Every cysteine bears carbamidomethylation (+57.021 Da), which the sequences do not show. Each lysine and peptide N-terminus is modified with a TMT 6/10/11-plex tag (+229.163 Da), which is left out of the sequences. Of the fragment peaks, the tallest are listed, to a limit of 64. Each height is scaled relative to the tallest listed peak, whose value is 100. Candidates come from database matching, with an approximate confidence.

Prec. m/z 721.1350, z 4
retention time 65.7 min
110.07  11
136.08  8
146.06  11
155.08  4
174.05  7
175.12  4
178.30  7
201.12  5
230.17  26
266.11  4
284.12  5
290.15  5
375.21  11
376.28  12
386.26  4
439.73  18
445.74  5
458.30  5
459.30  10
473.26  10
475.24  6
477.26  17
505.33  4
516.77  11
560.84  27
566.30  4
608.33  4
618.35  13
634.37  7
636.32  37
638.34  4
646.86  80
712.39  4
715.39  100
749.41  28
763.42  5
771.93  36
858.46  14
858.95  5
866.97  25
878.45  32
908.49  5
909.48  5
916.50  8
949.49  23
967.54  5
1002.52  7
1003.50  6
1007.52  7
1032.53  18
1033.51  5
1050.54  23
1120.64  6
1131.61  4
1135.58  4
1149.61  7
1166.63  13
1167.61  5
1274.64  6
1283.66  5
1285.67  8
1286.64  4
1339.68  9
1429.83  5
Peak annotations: 376.28 [y1 +K], 505.33 [y2 +E], 634.37 [y3 +E], 560.84 [y5^2 +KE], 618.35 [y6^2 +D], 646.86 [y7^2 +G], 715.39 [y8^2 +H], 477.26 [y8^3], 771.93 [y9^2 +I], 866.97 [y10^2 +W[Trp->Kynurenin]], 916.50 [y11^2 +V], 473.26 [b2 +EN], 636.32 [b3 +Y], 749.41 [b4 +L], 878.45 [b5 +E], 949.49 [b6 +A], 1050.54 [b7 +T], 1149.61 [b8 +V], 1339.68 [b9 +W[Trp->Kynurenin]], 858.46 [y10-NH3^2], 1032.53 [b7-H2O], 1033.51 [b7-NH3], 201.12 [int TV], 290.15 [int VW[Trp->Kynurenin]], 110.07 [imm H], 136.08 [imm Y], 230.17 [whole tag]
Peptide: ENYLEATVW[Trp->Kynurenin]IHGDKEEEK (confidence 90%)
Mods: oxidation to kynurenine on W9 | Chemical formula: C120[13C]12H204N27[15N]3O41 | Theoretical neutral mass: 2880.5114 Da | Error: -0.2 ppm | Bonds covered: 15 of 17 | Protein: Exosome complex exonuclease RRP44 (Dis3, Q9CSH3) | Protein positions: 256-273 | Species: Mus musculus | Observed mass: 2880.511 Da

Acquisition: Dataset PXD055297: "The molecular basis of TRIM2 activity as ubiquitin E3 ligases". Species in the dataset: Homo sapiens and Mus musculus. Recorded for this sample: method: TMT isobaric labelling, high pH reversed-phase fractionation, nanoLC-MS/MS DDA; fraction: fraction 11. Peptides were generated by digestion with trypsin. Precursor fragmentation: HCD.